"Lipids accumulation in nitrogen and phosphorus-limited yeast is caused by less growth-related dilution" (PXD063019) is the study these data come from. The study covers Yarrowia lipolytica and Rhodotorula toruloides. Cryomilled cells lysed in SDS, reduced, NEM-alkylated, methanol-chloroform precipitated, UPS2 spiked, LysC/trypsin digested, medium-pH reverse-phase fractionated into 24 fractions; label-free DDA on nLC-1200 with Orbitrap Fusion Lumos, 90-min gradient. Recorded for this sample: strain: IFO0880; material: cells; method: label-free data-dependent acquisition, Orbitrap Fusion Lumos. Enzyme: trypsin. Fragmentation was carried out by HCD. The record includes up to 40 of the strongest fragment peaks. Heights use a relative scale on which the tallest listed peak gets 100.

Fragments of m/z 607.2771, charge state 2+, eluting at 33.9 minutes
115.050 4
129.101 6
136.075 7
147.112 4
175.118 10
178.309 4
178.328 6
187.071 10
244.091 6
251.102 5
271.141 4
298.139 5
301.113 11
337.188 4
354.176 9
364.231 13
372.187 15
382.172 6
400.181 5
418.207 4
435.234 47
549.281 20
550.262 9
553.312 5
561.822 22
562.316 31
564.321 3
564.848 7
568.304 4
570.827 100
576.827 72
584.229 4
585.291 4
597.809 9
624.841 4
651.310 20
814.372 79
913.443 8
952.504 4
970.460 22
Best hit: GGEGVYTDPYR
Conf.: high, 99%
Modifications: none
Elemental formula: C53H76N14O19
Calculated monoisotopic mass: 1212.5411 Da
Intensity explained: 41%
Backbone bonds with an ion: 8 of 10
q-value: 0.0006
From protein: Glucosidase 2 subunit beta (FGENESH: predicted gene_12.93, A0A0K3CMZ7)
Observed mass: 1212.540 Da
Residues whose order the peaks leave open: P9-Y10
Annotation: 115.050 b2; 136.075 Y immonium; 175.118 y1; 244.091 b3; 301.113 b4; 372.187 a5; 382.172 b5-18; 400.181 b5; 418.207 y3-17; 435.234 y3; 550.262 y4; 651.310 y5; 814.372 y6; 913.443 y7; 970.460 y8